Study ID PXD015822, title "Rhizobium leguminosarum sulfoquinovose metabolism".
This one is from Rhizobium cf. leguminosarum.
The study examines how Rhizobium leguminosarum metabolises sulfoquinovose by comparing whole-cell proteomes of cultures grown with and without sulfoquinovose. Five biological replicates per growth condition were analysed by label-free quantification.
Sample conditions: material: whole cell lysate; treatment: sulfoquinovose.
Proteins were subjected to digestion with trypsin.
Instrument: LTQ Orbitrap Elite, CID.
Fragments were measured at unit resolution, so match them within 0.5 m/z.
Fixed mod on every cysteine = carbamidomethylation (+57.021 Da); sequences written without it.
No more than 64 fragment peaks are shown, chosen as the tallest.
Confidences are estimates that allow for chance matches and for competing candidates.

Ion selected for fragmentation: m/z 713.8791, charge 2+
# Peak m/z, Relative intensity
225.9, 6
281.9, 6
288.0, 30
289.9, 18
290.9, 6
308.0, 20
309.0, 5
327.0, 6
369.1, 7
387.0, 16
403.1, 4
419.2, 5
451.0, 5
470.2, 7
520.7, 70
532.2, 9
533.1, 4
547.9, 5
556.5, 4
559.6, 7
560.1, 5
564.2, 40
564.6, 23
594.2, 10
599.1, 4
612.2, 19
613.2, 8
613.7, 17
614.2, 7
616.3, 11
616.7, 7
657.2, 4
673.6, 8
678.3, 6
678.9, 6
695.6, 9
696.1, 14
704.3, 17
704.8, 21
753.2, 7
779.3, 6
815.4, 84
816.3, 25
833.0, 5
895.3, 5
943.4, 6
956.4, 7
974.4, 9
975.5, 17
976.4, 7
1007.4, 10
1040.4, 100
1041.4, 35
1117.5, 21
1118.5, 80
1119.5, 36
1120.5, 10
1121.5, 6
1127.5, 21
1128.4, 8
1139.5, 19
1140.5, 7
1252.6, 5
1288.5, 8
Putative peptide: LSVSPQPSVEDIR (0.99)
Chemical formula: C61H103N17O22
Calculated monoisotopic mass: 1425.7464 Da
Intensity explained: 57%
Backbone bonds with an ion: 10 of 12
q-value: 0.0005
Protein: TIGR01244 family phosphatase (HLI17_21060, A0A7Y2W6Z0)
Measured neutral mass: 1425.744 Da
Assignments:
288.0  y2
369.1  b4-H2O
387.0  b4
403.1  y3
520.7  y9++
532.2  y4
564.2  y10++
594.2  b6-H2O
612.2  b6
613.7  y11++
657.2  y12++
704.8  precursor-H2O++
779.3  b8-NH3
815.4  y7
816.3  y7 iso1
895.3  b9
943.4  y8
1007.4  b10-NH3
1040.4  y9
1041.4  y9 iso1
1127.5  y10
1128.4  y10 iso1
1139.5  b11
1140.5  b11 iso1
1252.6  b12